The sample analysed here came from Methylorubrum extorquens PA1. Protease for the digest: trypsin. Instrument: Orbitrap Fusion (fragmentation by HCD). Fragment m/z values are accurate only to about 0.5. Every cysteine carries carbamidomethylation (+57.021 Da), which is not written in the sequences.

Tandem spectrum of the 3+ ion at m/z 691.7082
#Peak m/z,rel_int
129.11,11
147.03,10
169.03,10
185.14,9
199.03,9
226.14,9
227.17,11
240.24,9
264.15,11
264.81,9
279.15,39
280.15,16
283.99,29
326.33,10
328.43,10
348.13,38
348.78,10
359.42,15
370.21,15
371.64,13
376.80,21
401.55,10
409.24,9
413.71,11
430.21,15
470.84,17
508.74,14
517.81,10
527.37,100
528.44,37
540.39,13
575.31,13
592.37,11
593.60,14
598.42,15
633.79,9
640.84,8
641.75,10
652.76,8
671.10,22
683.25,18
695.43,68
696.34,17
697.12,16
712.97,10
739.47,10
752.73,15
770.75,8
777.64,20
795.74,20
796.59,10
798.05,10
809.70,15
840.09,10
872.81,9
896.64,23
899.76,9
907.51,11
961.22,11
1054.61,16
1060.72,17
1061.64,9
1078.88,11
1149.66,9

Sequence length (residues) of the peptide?
Residues: 21.

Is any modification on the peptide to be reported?
No modifications to list.

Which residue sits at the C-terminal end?
It is arginine (R).

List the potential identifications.
ESIVRPLPEGVSGGPAPAPSR (prob. 99%)

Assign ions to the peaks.
ion	m/z
y3 +PSR	359.42
y4 +A	430.21
y5 +P	527.37
y6 +A	598.42
y7 +P	695.43
y7 2+	348.13
y8 +G	752.73
y9 +G	809.70
y10 +S	896.64
y18 2+	872.81
b7	795.74
b10 +PEG	1078.88
b7-H2O	777.64
y5 13C	528.44
y7 13C	696.34
b7 13C	796.59

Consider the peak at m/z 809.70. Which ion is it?
What appears at m/z 809.70 is y9, namely the last 9 residues (GGPAPAPSR), charge 1+.

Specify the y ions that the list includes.
y3, y4, y5, y6, y7, y8, y9, y10 and y18.

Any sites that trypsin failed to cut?
None were missed.

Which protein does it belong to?
Dihydroxyacetone kinase (Glycerone kinase) (dhaK, A0A2N9AWM6), residues 332 to 352.